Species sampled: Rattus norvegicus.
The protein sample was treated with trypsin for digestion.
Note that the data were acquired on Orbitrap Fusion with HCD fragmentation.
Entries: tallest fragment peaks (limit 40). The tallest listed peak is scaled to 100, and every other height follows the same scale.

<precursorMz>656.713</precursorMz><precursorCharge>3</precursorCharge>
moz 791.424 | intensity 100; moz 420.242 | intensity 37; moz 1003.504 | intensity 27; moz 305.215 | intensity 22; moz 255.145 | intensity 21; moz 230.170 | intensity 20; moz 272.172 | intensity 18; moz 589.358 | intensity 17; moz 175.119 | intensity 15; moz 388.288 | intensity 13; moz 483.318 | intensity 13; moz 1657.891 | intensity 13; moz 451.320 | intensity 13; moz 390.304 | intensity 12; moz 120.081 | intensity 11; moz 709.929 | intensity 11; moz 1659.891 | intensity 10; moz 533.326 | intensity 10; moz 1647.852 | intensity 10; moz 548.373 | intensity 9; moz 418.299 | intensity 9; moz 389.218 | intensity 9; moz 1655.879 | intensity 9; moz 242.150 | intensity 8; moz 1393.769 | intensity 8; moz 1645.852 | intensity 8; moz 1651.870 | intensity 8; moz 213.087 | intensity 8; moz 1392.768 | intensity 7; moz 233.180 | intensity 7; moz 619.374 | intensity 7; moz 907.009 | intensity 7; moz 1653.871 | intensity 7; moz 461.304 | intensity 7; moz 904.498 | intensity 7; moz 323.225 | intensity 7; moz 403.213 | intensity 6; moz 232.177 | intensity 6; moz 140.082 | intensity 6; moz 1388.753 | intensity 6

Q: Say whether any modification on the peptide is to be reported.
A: Yes. What should be reported: a TMTpro tag on the N-terminus and a TMTpro tag on K3.

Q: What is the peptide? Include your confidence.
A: (+304.21)-DIK(+304.21)PDLQFMPR [secure]

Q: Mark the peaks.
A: Imm-F (120.081); y_1 (175.119); int. PD (213.087); int. LQ (242.150); y_2-NH3 (255.145); y_2 (272.172); cleaved tag (305.215); int. LQF (389.218); y_3 (403.213); b_1 (420.242); b_3++ (483.318); b_2 (533.326); b_5++ (589.358); b_7++ (709.929); y_6 (791.424); y_8 (1003.504)